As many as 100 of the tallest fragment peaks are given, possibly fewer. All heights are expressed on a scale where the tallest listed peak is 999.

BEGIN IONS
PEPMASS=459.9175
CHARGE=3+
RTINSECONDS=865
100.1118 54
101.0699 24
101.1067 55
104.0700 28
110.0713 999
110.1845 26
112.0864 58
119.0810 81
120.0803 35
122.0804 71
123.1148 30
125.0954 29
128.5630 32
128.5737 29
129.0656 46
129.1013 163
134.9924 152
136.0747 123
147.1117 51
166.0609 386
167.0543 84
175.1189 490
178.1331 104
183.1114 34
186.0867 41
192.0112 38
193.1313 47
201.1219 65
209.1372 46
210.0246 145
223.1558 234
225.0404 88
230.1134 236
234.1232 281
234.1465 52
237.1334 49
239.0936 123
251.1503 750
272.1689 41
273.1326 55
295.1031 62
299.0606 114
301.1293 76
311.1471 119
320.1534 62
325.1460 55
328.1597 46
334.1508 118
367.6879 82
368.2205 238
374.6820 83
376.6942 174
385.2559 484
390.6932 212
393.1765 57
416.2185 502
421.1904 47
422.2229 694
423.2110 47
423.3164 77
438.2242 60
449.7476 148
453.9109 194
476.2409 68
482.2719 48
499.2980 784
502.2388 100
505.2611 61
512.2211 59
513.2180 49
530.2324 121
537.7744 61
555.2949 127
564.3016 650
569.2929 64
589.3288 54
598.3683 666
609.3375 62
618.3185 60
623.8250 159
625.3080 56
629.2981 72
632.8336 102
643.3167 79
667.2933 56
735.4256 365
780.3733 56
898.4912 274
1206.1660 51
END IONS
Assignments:
101.0699 immonium Q
110.0713 immonium H
112.0864 immonium R-NH3
136.0747 immonium Y
175.1189 y1
193.1313 y3++
223.1558 a2
230.1134 TQ internal
237.1334 HV internal
251.1503 b2
273.1326 YH-CO internal
301.1293 YH internal
368.2205 y6++
385.2559 y3
390.6932 b6++
393.1765 TQY internal
422.2229 y10+++
449.7476 y7++
453.9109 precursor-H2O+++
482.2719 y4-NH3
499.2980 y4
505.2611 y8-NH3++
530.2324 HTQY internal
555.2949 y9-H2O++
564.3016 y9++
598.3683 y5
623.8250 y10-H2O++
625.3080 b5-H2O
632.8336 y10++
643.3167 b5
735.4256 y6
780.3733 b6
898.4912 y7
Possible peptides:
1) LHTQYHVNPLR, secure, 99%
Modified residues: none
Elemental formula: C62H96N20O16
Share of listed intensity explained: 64%
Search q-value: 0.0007
Protein match: Protein CFAP144P1 (CFAP144P1, Q6ZVS7)
Stretches of unproven order: T3-Q4, P9-L10

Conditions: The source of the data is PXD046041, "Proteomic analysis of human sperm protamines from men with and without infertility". Sample from Homo sapiens. The study assesses protamine isoforms and post-translational modifications in human sperm to find how they differ in infertile men with reduced sperm motility or low sperm count. Sperm from fertile normozoospermic men, infertile asthenozoospermic men and infertile oligoasthenoteratozoospermic men were analysed by top-down and bottom-up LC-MS. These bottom-up runs digest gel-isolated protamine bands with trypsin, chymotrypsin or elastase. Peptides were generated by digestion with trypsin. Instrument: Orbitrap Fusion Lumos.